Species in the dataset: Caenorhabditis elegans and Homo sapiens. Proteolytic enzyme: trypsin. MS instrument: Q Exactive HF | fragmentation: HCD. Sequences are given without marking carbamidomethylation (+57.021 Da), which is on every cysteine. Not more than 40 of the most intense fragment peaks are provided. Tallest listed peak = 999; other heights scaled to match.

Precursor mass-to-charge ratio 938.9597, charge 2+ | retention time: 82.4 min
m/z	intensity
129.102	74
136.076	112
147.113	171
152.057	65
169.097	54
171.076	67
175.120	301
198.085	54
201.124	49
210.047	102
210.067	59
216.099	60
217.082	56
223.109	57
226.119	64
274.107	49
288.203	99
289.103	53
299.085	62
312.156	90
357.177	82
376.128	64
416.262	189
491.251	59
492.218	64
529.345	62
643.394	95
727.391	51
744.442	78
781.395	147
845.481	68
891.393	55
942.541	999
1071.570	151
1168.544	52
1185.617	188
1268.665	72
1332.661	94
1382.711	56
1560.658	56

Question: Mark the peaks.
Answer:
mz,ion
175.12,y1 +R
288.20,y2 +I
416.26,y3 +Q
529.35,y4 +I
643.39,y5 +N
744.44,y6 +T
845.48,y7 +T
942.54,y8 +P
1071.57,y9 +E
1185.62,y10 +N
1332.66,y11 +M[Oxidation]
1268.67,y11-CH4SO
1382.71,y12-CH4SO
312.16,b3-H2O
201.12,internal LS
216.10,internal TN
376.13,internal NM[Oxidation]N

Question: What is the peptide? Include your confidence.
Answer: ELSTNM[Oxidation]NEPTTNIQIR
Conf.: 0.99

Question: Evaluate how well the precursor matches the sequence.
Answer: The mass error is +2.8 ppm, as the calculated m/z is 938.9571.

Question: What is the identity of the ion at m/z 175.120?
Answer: Peak m/z 175.120 -> y1: the last residue (R), charge 1+.

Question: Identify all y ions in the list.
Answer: y1, y2, y3, y4, y5, y6, y7, y8, y9, y10 and y11.

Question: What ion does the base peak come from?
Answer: You are looking at y8 at m/z 942.541, which corresponds to the last 8 residues (PTTNIQIR), charge 1+.